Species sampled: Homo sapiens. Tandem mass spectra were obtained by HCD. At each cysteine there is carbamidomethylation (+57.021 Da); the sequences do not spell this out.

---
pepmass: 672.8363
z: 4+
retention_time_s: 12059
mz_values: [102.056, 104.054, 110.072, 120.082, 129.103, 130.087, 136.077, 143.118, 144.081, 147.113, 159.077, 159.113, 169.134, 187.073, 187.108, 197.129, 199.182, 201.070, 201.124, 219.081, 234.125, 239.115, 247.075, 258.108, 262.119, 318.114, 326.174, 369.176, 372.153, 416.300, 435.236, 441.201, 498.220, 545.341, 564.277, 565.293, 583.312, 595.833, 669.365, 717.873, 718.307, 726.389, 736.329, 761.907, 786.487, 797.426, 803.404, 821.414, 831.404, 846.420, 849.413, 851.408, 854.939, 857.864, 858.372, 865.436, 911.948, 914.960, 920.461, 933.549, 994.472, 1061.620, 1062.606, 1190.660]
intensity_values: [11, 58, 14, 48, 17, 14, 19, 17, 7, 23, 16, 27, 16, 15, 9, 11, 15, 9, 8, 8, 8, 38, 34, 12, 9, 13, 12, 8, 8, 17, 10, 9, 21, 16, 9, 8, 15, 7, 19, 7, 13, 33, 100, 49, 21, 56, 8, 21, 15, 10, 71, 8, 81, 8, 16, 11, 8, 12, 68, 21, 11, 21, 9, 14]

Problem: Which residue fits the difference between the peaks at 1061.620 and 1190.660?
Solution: The peaks are 129.040 apart, matching glutamate (E) with residue mass 129.043.

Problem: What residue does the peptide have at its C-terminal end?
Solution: Lysine, i.e. K.

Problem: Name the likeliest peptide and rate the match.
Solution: THPVEDGIMDAANFEQFLQERIK, high, 99%

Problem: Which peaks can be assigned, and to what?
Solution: 147.11 y1+; 416.30 y3+; 545.34 y4+; 786.49 y6+; 933.55 y7+; 1061.62 y8+; 1190.66 y9+; 595.83 y9++; 669.37 y10++; 726.39 y11++; 761.91 y12++; 797.43 y13++; 854.94 y14++; 920.46 y15++; 239.12 b2+; 435.24 b4+; 564.28 b5+; 736.33 b7+; 849.41 b8+; 129.10 y1-H2O+; 130.09 y1-NH3+; 717.87 y11-NH3++; 846.42 y14-NH3++; 911.95 y15-NH3++; 831.40 b8-H2O+; 821.41 a8+; 159.08 DA-CO internal; 169.13 PV-CO internal; 187.07 DA internal; 197.13 PV internal; 219.08 MD-CO internal; 234.13 NF-CO internal; 247.08 MD internal; 258.11 EQ internal; 262.12 NF internal; 318.11 MDA internal; 326.17 PVE internal; 372.15 DAAN internal; 441.20 PVED internal; 498.22 PVEDG internal; 102.06 immonium E; 104.05 immonium M; 110.07 immonium H; 120.08 immonium F

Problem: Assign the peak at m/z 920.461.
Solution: You are looking at y15++ at m/z 920.461, which corresponds to the last 15 residues (MDAANFEQFLQERIK), charge 2+.

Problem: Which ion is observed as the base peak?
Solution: What appears at m/z 736.329 is b7+, namely the first 7 residues (THPVEDG), charge 1+.

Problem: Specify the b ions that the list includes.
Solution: b2, b4, b5, b7 and b8.